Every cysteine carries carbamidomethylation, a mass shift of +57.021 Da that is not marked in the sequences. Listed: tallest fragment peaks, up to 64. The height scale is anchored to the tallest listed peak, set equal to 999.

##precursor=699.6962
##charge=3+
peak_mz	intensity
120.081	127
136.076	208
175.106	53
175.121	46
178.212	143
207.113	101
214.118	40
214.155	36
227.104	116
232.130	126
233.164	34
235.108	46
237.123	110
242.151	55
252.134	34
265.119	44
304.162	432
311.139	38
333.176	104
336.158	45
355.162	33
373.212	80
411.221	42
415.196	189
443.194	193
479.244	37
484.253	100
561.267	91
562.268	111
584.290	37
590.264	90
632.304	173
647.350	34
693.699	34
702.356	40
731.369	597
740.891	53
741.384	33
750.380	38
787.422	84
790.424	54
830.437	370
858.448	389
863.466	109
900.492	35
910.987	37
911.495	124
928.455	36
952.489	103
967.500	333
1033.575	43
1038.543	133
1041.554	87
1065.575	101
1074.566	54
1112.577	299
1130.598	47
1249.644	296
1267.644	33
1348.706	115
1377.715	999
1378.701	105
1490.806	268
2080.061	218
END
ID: QPAYFIPELAHVVAAADER (confident)
Mods: none; Chemical formula: C96H145N25O28; Mass error: -1.1 ppm; Share of listed intensity explained: 66%; Bonds covered: 10 of 18; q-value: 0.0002; Neutral mass: 2096.067 Da
Matched peaks: 175.121 y1 +R | 304.162 y2 +E | 561.267 y5 +AAD | 632.304 y6 +A | 731.369 y7 +V | 830.437 y8 +V | 967.500 y9 +H | 484.253 y9^2 | 1038.543 y10 +A | 1377.715 y13 +PEL | 1490.806 y14 +I | 1130.598 b10 | 1267.644 b11 +H | 443.194 b4-17 | 590.264 b5-17 | 702.356 b6-18 | 928.455 b8-18 | 1041.554 b9-18 | 1112.577 b10-18 | 1249.644 b11-18 | 1348.706 b12-18 | 693.699 parent-18^3 | 207.113 int(AY-28) | 214.118 int(AAA) | 227.104 int(PE) | 235.108 int(AY) | 242.151 int(VAA) | 311.139 int(YF) | 647.350 int(PELAHV) | 120.081 imm. F | 136.076 imm. Y

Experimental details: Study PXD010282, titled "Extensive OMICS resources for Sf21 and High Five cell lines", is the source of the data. Species listed for the study: Spodoptera frugiperda and Trichoplusia ni. Recorded for this sample: strain: High Five; material: cells; extract: tryptic peptides, high pH reversed-phase prefractionated; method: MaxQuant Andromeda peak list, HCD FTMS. Digest: trypsin. Fragment peaks have been charge-reduced to 1+ wherever their charge could be determined.